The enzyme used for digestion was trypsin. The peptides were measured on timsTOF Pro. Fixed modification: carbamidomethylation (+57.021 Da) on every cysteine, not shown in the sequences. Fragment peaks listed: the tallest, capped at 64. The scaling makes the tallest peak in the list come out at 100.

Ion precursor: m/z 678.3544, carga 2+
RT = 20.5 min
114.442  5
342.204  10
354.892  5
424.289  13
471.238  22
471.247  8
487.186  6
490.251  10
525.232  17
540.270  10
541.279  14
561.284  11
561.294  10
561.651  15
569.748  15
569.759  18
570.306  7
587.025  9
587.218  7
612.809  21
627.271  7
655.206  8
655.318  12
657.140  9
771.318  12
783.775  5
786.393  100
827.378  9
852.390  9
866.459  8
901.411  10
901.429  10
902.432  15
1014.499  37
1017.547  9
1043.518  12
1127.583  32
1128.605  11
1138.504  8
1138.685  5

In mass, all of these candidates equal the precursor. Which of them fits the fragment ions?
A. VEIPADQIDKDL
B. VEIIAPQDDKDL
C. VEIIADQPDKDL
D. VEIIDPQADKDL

Result: D, VEIIDPQADKDL.

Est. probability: 99%
Ions assigned:
490.251	y4
561.284	y5
786.393	y7
901.429	y8
1014.499	y9
1127.583	y10
342.204	b3
570.306	b5
866.459	b8
612.809	b11++